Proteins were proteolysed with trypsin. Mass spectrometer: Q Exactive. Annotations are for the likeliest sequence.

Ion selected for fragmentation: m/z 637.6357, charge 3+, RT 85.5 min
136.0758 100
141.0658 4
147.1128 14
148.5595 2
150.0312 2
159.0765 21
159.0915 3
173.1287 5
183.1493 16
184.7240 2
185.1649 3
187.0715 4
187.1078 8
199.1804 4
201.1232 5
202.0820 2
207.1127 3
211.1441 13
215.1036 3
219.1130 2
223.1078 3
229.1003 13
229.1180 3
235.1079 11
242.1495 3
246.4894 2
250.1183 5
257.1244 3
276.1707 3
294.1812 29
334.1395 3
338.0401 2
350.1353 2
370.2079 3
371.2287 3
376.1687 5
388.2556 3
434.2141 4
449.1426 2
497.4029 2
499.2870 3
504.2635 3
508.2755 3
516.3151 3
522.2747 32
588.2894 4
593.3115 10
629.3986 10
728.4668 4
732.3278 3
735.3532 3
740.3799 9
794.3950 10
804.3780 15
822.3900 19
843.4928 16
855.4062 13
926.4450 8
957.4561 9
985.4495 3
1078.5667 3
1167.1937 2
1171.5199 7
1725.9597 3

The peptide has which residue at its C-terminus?
Lysine, symbol K.

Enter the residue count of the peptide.
A total of 16 residues.

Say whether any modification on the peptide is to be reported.
Modifications to report: none.

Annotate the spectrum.
147.1128 (y1+) | 294.1812 (y2+) | 522.2747 (y4+) | 593.3115 (y5+) | 740.3799 (y6+) | 855.4062 (y7+) | 926.4450 (y8+) | 434.2141 (b3+) | 588.2894 (b5+) | 735.3532 (b6+) | 822.3900 (b7+) | 985.4495 (b8+) | 1171.5199 (b10+) | 276.1707 (y2-H2O+) | 504.2635 (y4-H2O+) | 804.3780 (b7-H2O+) | 250.1183 (a2+) | 794.3950 (a7+) | 957.4561 (a8+) | 159.0765 (int. AD-CO) | 187.0715 (int. AD) | 207.1127 (int. FS-CO) | 219.1130 (int. FA) | 229.1003 (int. PM) | 235.1079 (int. FS) | 334.1395 (int. ADF) | 350.1353 (int. YAD) | 376.1687 (int. PMF) | 136.0758 (Y immonium)

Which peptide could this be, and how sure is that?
{"NYRPGFSYADFAPMFK": "99%"}